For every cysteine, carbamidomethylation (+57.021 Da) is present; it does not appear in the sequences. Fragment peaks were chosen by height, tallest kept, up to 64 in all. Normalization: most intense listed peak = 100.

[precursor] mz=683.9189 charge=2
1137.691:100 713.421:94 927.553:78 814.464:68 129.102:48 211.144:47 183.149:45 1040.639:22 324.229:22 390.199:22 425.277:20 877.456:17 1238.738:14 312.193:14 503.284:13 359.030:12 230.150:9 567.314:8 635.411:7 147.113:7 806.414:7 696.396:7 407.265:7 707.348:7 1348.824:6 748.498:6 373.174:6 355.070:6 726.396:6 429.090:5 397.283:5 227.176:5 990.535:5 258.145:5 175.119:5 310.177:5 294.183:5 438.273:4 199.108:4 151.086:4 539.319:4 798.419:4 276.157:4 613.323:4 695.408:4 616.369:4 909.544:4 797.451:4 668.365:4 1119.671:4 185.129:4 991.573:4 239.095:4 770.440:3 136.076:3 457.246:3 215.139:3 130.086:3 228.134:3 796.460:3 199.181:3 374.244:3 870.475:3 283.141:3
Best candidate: KTPIITPLINEK - 0.99
Modifications: none
Elemental formula: C63H111N15O18
Monoisotopic mass: 1365.8232 Da
Precursor error: +0.1 ppm
Bonds covered: 11 of 11
From protein: Uncharacterized protein (g.10496, A0A1B6FNT3)
Precursor neutral mass: 1365.823 Da
Stretches of unproven order: none
Interpreted peaks: 129.10: y1-H2O, 130.09: y1-NH3, 147.11: y1, 183.15: int. PI-CO, 199.11: int. TP, 199.18: int. II-CO, 211.14: int. PI, 215.14: int. IT, 227.18: int. II, 228.13: int. IN, 230.15: b2, 258.15: y2-H2O, 276.16: y2, 294.18: int. TPI-H2O, 310.18: b3-NH3, 312.19: int. TPI, 324.23: int. PII, 373.17: y3-NH3, 390.20: y3, 425.28: int. TPII, 438.27: int. PLIN, 503.28: y4, 567.31: int. PLINE, 616.37: y5, 635.41: int. PIITPL, 695.41: y6-H2O, 696.40: y6-NH3, 713.42: y6, 796.46: y7-H2O, 814.46: y7, 909.54: y8-H2O, 927.55: y8, 1040.64: y9, 1119.67: y10-H2O, 1137.69: y10, 1238.74: y11
Probable co-eluting peptide: SGTMIAVANYSPR/2 at m/z 683.84, with 175.12: y1, 707.35: y6, 806.41: y7, 877.46: y8, 990.54: y9

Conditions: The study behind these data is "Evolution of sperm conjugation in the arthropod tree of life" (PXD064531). Recorded for this sample: organism: Cuerna striata; material: spermatostyles (pooled from several males); extract: SDS-PAGE gel slice, in-gel tryptic digest; fraction: gel slice 2. Proteins were cut into peptides with trypsin. MS/MS acquired on Orbitrap Fusion Lumos.